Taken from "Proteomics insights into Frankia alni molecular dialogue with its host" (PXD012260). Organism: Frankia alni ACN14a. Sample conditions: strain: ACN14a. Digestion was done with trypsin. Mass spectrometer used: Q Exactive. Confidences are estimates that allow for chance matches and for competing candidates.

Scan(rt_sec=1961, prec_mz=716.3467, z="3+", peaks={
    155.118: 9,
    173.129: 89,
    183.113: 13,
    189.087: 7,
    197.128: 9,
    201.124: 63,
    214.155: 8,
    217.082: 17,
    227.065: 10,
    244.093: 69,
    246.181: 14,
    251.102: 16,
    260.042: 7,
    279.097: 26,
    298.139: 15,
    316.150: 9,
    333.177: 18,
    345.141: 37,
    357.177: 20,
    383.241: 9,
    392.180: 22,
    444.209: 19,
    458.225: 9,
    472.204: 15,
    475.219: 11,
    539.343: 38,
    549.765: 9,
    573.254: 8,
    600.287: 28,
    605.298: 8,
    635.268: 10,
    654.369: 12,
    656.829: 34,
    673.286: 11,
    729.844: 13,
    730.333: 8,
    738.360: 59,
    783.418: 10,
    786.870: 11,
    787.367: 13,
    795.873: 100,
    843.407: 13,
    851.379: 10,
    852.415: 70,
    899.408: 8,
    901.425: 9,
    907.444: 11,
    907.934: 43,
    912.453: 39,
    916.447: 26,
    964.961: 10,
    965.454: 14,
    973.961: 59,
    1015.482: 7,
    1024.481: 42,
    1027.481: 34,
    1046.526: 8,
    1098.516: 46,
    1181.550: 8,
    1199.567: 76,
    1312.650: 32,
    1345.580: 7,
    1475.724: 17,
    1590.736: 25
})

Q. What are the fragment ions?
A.
246.181,y2 +VK
383.241,y3 +H
539.343,y4 +R
654.369,y5 +D
783.418,y6 +E
912.453,y7 +E
1027.481,y8 +D
1098.516,y9 +A
549.765,y9²⁺
1199.567,y10 +T
600.287,y10²⁺
1312.650,y11 +L
656.829,y11²⁺
1475.724,y12 +Y
738.360,y12²⁺
1590.736,y13 +D
795.873,y13²⁺
852.415,y14²⁺ +I
916.447,y15²⁺ +Q
973.961,y16²⁺ +D
1024.481,y17²⁺ +T
201.124,b2 +VT
316.150,b3 +D
444.209,b4 +Q
1181.550,y10-H2O
729.844,y12-NH3²⁺
786.870,y13-H2O²⁺
787.367,y13-NH3²⁺
843.407,y14-H2O²⁺
907.444,y15-H2O²⁺
907.934,y15-NH3²⁺
964.961,y16-H2O²⁺
965.454,y16-NH3²⁺
1015.482,y17-H2O²⁺
183.113,b2-H2O
298.139,b3-H2O
173.129,a2
189.087,internal TD-CO
217.082,internal TD
244.093,internal DQ
251.102,internal DY-CO
279.097,internal DY
345.141,internal TDQ
357.177,internal DQI
392.180,internal IDY
458.225,internal TDQI
472.204,internal DQID

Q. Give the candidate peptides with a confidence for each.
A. VTDQIDYLTADEEDRHVK, 0.99

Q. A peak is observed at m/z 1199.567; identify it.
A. What appears at m/z 1199.567 is y10, namely the last 10 residues (TADEEDRHVK), charge 1+.

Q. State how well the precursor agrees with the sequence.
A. Calculated m/z: 716.3466; error: +0.2 ppm.

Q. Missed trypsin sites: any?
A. Yes; the enzyme missed 1, after R15.

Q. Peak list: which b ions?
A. b2, b3 and b4.